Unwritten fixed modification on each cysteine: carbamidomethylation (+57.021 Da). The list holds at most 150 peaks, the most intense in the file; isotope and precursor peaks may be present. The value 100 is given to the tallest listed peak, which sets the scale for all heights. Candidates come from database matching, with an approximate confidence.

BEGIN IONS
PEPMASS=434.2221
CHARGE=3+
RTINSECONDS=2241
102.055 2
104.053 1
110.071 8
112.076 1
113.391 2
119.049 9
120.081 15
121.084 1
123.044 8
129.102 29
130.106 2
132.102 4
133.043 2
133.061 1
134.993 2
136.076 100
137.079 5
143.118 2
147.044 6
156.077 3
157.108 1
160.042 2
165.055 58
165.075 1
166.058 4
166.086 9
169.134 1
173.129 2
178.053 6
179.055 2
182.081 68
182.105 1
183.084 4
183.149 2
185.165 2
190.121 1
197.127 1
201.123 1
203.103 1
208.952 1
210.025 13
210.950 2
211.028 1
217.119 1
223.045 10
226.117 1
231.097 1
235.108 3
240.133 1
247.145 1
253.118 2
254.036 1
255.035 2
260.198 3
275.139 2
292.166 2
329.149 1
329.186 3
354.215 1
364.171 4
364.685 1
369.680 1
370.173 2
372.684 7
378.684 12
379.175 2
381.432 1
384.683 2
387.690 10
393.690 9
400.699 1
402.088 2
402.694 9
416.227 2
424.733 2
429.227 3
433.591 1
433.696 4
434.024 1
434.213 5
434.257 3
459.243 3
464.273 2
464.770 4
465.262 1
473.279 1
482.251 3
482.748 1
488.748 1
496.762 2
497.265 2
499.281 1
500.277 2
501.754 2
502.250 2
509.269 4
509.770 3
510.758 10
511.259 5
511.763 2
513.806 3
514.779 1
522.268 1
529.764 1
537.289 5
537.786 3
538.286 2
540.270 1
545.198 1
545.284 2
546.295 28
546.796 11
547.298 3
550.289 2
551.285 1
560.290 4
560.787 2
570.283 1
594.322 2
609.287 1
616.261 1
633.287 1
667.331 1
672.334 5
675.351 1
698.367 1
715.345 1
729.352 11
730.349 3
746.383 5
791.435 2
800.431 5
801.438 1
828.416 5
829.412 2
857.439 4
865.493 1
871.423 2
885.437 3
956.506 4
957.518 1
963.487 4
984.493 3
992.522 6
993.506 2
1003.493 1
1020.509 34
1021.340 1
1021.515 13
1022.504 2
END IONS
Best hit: YKLRTEGDGVY (prob. 99%)
Modified residues: none
Calculated mass: 1299.6459 Da
Intensity explained: 36%
Cleavages seen: 6 of 10
Species: Homo sapiens
Observed mass: 1299.644 Da
Peaks accounted for:
* 182.08 = y1
* 292.17 = b2
* 791.44 = b6
* 424.73 = b7++
* 963.49 = b8
* 482.25 = b8++
* 1020.51 = b9
* 510.76 = b9++
* 560.29 = b10++
* 275.14 = b2-NH3
* 416.23 = b7-NH3++
* 1003.49 = b9-NH3
* 501.75 = b9-H2O++
* 502.25 = b9-NH3++
* 551.29 = b10-H2O++
* 102.06 = imm(E)
* 136.08 = imm(Y)
* 137.08 = imm(Y) isotope
* 183.08 = y1 isotope
* 482.75 = b8++ isotope
* 511.26 = b9++ isotope
* 511.76 = b9++ 2nd isotope
* 560.79 = b10++ isotope
* 1021.52 = b9 isotope

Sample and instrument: Organism(s): Homo sapiens. Conditions of this sample: material: prefrontal cortex, sarkosyl-insoluble filament extract; clinical group: FTLD-TDP type C; extract: sarkosyl-insoluble, chymotrypsin digest; fraction: 2. Digestion: chymotrypsin. Instrument = Q Exactive Plus; fragmentation = HCD.